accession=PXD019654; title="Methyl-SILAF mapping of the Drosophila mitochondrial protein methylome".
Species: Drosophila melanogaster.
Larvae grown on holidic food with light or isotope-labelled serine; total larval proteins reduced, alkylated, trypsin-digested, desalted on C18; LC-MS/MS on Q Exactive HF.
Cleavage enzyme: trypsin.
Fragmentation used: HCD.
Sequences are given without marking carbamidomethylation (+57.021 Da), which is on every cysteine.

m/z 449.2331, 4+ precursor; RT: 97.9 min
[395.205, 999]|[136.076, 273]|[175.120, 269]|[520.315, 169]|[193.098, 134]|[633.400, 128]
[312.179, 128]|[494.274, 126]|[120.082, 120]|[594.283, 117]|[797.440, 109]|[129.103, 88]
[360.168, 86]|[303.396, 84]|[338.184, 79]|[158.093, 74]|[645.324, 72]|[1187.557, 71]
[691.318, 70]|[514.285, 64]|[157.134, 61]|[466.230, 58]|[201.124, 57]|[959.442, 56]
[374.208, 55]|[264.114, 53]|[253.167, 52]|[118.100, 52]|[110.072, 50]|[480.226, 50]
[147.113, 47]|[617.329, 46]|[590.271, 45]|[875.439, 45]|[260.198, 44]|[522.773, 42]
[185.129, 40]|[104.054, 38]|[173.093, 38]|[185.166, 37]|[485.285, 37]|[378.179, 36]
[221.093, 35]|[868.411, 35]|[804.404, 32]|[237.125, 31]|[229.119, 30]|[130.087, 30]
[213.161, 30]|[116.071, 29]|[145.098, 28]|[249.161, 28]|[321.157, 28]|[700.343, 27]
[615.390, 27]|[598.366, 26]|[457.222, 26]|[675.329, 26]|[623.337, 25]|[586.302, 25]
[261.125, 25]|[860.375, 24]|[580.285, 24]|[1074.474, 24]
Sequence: ATFHKDCVIDLVGYR
Est. probability: 99%
Formula: C80H124N22O23S; Precursor error: +5.7 ppm; Backbone bonds with an ion: 10 of 14; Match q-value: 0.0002; Protein match: 2-oxoglutarate dehydrogenase, mitochondrial (Ogdh1, A8JNU6); Location: 489-503; Protein's organism: Drosophila melanogaster; Order taken from the database: A1-T2, F3-H4, K5-D6, I9-D10
What each peak is: y1 +R = 175.120 | y2 +Y = 338.184 | y3 +G = 395.205 | y4 +V = 494.274 | b2 +AT = 173.093 | b4 +FH = 457.222 | b6 +KD = 700.343 | b7 +C = 860.375 | b8 +V = 959.442 | b8^2 = 480.226 | b10 +ID = 1187.557 | b10^2 = 594.283 | y1-17 = 158.093 | y2-17 = 321.157 | y3-17 = 378.179 | a2 = 145.098 | int VI-28 = 185.166 | int GY-28 = 193.098 | int ID-28 = 201.124 | int VI = 213.161 | int GY = 221.093 | int ID = 229.119 | H immonium = 110.072 | F immonium = 120.082 | Y immonium = 136.076